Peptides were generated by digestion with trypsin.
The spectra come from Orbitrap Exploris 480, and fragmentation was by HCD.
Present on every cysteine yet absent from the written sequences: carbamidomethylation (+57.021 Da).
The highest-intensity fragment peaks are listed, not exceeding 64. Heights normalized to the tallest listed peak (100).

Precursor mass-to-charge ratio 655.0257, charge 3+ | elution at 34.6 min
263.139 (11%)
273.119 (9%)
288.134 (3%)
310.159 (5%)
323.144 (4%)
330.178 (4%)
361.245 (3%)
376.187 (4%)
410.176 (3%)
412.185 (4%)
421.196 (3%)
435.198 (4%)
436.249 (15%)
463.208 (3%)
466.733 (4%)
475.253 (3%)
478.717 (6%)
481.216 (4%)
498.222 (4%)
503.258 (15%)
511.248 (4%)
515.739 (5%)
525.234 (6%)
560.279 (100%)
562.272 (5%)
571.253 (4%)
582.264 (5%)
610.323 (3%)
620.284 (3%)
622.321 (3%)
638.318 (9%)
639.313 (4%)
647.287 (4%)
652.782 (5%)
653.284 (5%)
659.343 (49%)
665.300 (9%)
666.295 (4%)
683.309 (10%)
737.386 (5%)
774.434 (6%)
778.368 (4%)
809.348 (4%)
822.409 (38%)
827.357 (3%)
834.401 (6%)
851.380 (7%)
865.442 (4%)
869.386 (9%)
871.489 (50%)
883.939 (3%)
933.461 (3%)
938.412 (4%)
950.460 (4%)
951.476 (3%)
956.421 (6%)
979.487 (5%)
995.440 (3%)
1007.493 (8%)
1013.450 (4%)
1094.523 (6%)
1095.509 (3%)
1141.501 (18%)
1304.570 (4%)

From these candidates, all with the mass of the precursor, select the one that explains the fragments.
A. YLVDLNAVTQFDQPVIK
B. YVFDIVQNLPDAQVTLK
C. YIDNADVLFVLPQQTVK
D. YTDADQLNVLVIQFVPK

It's B: YVFDIVQNLPDAQVTLK.

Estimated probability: 0.99
Fragment assignments: 263.139 is b2; 361.245 is y3; 376.187 is int. FDI; 412.185 is int. PDAQ; 436.249 is y8^2; 475.253 is int. VFDI; 511.248 is int. PDAQV; 525.234 is b4; 610.323 is a5; 638.318 is b5; 737.386 is b6; 774.434 is y7; 865.442 is b7; 871.489 is y8; 979.487 is b8
Likely also present: NAHSATTWSGQYVGGAEAR (3+), giving 323.144 is b3; 410.176 is b4; 481.216 is b5; 503.258 is y5; 560.279 is y6; 582.264 is b6; 659.343 is y7; 683.309 is b7; 822.409 is y8; 869.386 is b8; 956.421 is b9; 1007.493 is y10; 1094.523 is y11; 1141.501 is b11; 1304.570 is b12